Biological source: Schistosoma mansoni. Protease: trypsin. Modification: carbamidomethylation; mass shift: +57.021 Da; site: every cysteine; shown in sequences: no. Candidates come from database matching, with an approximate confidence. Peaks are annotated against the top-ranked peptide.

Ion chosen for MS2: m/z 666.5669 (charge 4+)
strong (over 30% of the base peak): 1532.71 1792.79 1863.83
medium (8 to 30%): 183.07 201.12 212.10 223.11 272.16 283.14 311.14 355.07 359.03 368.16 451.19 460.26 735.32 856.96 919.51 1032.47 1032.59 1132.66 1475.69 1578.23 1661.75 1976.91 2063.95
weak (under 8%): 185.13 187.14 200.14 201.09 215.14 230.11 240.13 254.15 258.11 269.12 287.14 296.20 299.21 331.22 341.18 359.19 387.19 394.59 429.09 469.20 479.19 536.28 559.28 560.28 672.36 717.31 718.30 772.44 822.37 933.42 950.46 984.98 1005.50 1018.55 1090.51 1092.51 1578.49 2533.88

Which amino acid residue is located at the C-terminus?
R, arginine.

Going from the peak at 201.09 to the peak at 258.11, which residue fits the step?
Here the gap is 57.02, a match for glycine (G) with its residue mass of 57.02.

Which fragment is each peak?
- y2 +RR, 331.22
- y3 +E, 460.26
- y5 +CD, 735.32
- y5^2, 368.16
- y12, 1475.69
- y13 +G, 1532.71
- y14 +E, 1661.75
- y15 +M, 1792.79
- y16 +A, 1863.83
- y17 +I, 1976.91
- y18 +S, 2063.95
- y18^2, 1032.47
- b2 +EA, 201.09
- b3 +G, 258.11
- y5-H2O, 717.31
- y14-H2O^2, 822.37
- b4-H2O, 311.14
- b6-H2O, 469.20
- a3, 230.11
- int IA, 185.13
- int TL-CO, 187.14
- int KA, 200.14
- int LS, 201.12
- int TL, 215.14
- int GTL-H2O, 254.15
- int GTL, 272.16
- int GAGT, 287.14
- int GTLS, 359.19

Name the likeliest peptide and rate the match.
  EAGAGTLSIAMEGPSKAEIDCDERR: 99%

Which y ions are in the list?
y2, y3, y5, y12, y13, y14, y15, y16, y17 and y18.

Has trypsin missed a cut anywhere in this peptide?
Number missed: 2, directly after K16 and R24.

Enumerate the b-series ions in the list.
b2 and b3.

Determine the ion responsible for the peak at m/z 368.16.
The signal at m/z 368.16 is annotated y5^2: the last 5 residues (CDERR), charge 2+.